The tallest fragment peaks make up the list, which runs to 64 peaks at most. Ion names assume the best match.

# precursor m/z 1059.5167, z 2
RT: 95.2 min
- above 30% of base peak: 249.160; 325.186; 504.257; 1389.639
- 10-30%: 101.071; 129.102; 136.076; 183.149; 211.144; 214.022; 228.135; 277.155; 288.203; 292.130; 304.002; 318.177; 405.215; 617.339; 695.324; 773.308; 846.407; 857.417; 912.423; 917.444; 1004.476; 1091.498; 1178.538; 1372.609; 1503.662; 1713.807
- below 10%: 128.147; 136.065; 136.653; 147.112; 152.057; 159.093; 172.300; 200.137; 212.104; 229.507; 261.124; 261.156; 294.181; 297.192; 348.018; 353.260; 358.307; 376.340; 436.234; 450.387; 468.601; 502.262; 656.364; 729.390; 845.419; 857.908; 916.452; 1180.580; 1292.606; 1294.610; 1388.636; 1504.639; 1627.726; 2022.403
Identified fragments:
y14: 1389.639
int PLN: 325.186
a2: 249.160
y4: 504.257
int PL: 211.144
Q immonium: 101.071
Y immonium: 136.076
y3: 318.177
int PL-CO: 183.149
y8: 846.407
b3: 405.215
int YQ: 292.130
y17: 1713.807
b2: 277.155
y12: 1178.538
y5: 617.339
y1-H2O: 129.102
y14-NH3: 1372.609
y14^2+: 695.324
y10: 1004.476
y17^2+: 857.417
y11: 1091.498
y15: 1503.662
y9: 917.444
int LN: 228.135
y18-H2O^2+: 912.423
b6: 729.390
y13: 1292.606
int NP: 212.104
int LN-CO: 200.137
y2: 261.156
b4: 502.262
y1: 147.112
W immonium: 159.093
Plausible peptides:
* IYQPLNPNSSSAGGN[+0.9840]IWGNK (0.95)
PTMs: deamidation on N15
Calculated monoisotopic mass: 2117.0178 Da
Mass error: +0.5 ppm
Residues whose order the peaks leave open: I1-Y2, G13-N15

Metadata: Taxon: Helicobacter cinaedi CCUG 18818 = ATCC BAA-847. Conditions of this sample: strain: ATCC BAA-847. The proteins had been digested by trypsin. Instrument = Q Exactive HF.